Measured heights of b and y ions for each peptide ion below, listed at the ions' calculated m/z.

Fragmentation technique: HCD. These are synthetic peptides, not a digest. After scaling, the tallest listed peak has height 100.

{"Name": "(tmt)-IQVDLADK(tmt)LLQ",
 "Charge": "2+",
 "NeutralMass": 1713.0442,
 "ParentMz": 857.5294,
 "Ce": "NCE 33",
 "x": [343.254,471.313,570.381,671.411,685.408,686.406,727.953,730.502,784.495,798.492,845.529,869.529,916.567,984.556,1029.651,1144.677,1243.746,1371.804],
 "rel": [53.0,17.0,12.0,27.0,31.0,6.0,65.0,39.0,100.0,14.0,9.0,5.0,10.0,38.0,24.0,16.0,10.0,19.0],
 "annotation": ["b1","b2","b3","b8^2","b4","y10^2","b9^2","y4","b10^2","b5","y5","b6","y6","b7","y7","y8","y9","y10"]}

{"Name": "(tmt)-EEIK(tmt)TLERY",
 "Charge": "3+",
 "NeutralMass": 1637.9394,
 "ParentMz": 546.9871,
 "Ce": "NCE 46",
 "x": [182.081,338.182,359.213,467.225,479.802,488.255,530.326,576.353,580.309,586.868,601.339,640.874,651.389,681.357,729.440],
 "rel": [8.0,29.0,36.0,6.0,60.0,100.0,32.0,2.0,8.0,9.0,32.0,4.0,18.0,12.0,8.0],
 "annotation": ["y1","y2","b1","y3","b4^2","b2","b5^2","y7^2","y4","b6^2","b3","y8^2","b7^2","y5","b8^2"]}

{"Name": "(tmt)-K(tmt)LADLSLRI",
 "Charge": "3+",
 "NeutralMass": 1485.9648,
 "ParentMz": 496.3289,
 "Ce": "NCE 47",
 "x": [132.102,288.203,294.218,350.760,386.278,401.287,443.792,488.319,500.334,543.850,587.428,600.392,601.403,716.430,787.467,886.576,900.551],
 "rel": [2.0,6.0,12.0,7.0,8.0,2.0,100.0,38.0,14.0,14.0,3.0,4.0,20.0,2.0,9.0,4.0,3.0],
 "annotation": ["y1","y2","b1^2","b2^2","b3^2","y3","b4^2","y4","b5^2","b6^2","b1","b7^2","y5","y6","y7","b4","y8"]}

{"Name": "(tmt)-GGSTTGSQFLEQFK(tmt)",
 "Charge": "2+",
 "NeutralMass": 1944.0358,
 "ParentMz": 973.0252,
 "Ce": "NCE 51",
 "x": [287.192,344.213,376.276,431.245,523.344,532.293,633.341,651.403,690.362,707.382,777.394,905.453,1052.521],
 "rel": [75.0,71.0,68.0,100.0,24.0,81.0,52.0,4.0,72.0,4.0,55.0,37.0,7.0],
 "annotation": ["b1","b2","y1","b3","y2","b4","b5","y3","b6","y10^2","b7","b8","b9"]}

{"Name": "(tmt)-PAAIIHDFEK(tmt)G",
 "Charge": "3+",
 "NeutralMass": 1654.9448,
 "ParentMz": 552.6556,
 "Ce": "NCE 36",
 "x": [398.260,416.766,433.297,469.297,474.279,481.251,537.793,547.813,562.340,582.381,612.335,695.465,709.408,824.435,961.494,1074.578],
 "rel": [6.0,18.0,26.0,47.0,47.0,42.0,4.0,5.0,30.0,100.0,9.0,86.0,52.0,71.0,20.0,3.0],
 "annotation": ["b2","b6^2","y2","b3","b7^2","y6^2","y7^2","b8^2","y3","b4","b9^2","b5","y4","y5","y6","y7"]}

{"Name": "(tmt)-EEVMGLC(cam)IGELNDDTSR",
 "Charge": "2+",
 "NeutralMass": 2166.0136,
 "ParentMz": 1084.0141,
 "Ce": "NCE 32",
 "x": [175.119,262.151,359.213,363.199,478.226,488.255,587.324,593.253,707.295,718.364,775.386,820.380,888.470,949.422,1006.444,1048.500,1119.528,1161.585,1279.558,1347.649,1449.664,1580.704],
 "rel": [24.0,9.0,49.0,100.0,94.0,96.0,93.0,15.0,12.0,66.0,45.0,39.0,54.0,7.0,29.0,37.0,18.0,18.0,26.0,17.0,29.0,19.0],
 "annotation": ["y1","y2","b1","y3","y4","b2","b3","y5","y6","b4","b5","y7","b6","y8","y9","b7","y10","b8","y11","b10","y13","y14"]}

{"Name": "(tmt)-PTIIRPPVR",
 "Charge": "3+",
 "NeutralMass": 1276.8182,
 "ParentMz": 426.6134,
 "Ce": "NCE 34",
 "x": [175.119,234.650,274.187,312.701,369.243,371.240,405.774,425.785,428.271,454.300,468.293,476.309,502.826,541.355,552.361,624.394,654.439,737.478,810.540,951.610],
 "rel": [70.0,17.0,2.0,2.0,3.0,12.0,73.0,3.0,38.0,15.0,100.0,5.0,6.0,51.0,35.0,1.0,13.0,1.0,1.0,1.0],
 "annotation": ["y1","y4^2","y2","y5^2","y6^2","y3","b5^2","y7^2","b2","b6^2","y4","y8^2","b7^2","b3","b8^2","y5","b4","y6","b5","y8"]}

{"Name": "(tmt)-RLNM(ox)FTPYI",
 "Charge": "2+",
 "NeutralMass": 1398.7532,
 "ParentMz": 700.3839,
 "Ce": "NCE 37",
 "x": [132.102,295.165,380.720,386.271,392.218,454.255,493.266,499.355,504.779,553.305,613.398,634.837,760.434,907.502,1008.550],
 "rel": [15.3,91.8,28.6,16.3,100.0,39.8,10.2,3.1,66.3,15.3,12.2,17.3,8.2,7.1,24.5],
 "annotation": ["y1","y2","b4^2","b1","y3","b5^2","y4","b2","b6^2","b7^2","b3","b8^2","b4","b5","b6"]}

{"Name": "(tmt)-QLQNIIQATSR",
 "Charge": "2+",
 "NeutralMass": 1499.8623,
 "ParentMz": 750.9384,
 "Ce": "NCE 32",
 "x": [175.119,262.151,358.229,363.199,434.236,471.313,562.294,599.371,675.378,713.414,788.462,826.498,902.505,939.582,1030.564,1067.641,1138.678,1143.648,1239.726],
 "rel": [42.0,11.0,100.0,10.0,15.0,39.0,17.0,34.0,22.0,62.0,11.0,61.0,31.0,43.0,44.0,20.0,10.0,69.0,6.0],
 "annotation": ["y1","y2","b1","y3","y4","b2","y5","b3","y6","b4","y7","b5","y8","b6","y9","b7","b8","y10","b9"]}

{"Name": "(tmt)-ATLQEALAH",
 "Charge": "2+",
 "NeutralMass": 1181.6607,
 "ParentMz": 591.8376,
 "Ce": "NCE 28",
 "x": [156.077,227.114,301.207,340.198,402.255,411.235,515.339,540.278,643.398,772.440,843.477,956.561,1027.599],
 "rel": [100.0,35.0,3.0,5.0,4.0,4.0,8.0,1.0,13.0,29.0,58.0,51.0,67.0],
 "annotation": ["y1","y2","b1","y3","b2","y4","b3","y5","b4","b5","b6","b7","b8"]}

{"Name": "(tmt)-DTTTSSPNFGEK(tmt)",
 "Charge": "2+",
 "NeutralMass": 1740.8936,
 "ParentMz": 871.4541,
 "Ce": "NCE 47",
 "x": [345.197,376.276,446.245,504.272,505.318,547.292,562.340,648.340,699.359,709.408,735.372,822.404,823.451,920.504,1033.500],
 "rel": [100.0,50.0,42.0,3.0,12.0,40.0,24.0,28.0,6.0,16.0,20.0,8.0,5.0,11.0,4.0],
 "annotation": ["b1","y1","b2","y7^2","y2","b3","y3","b4","y11^2","y4","b5","b6","y5","y6","b8"]}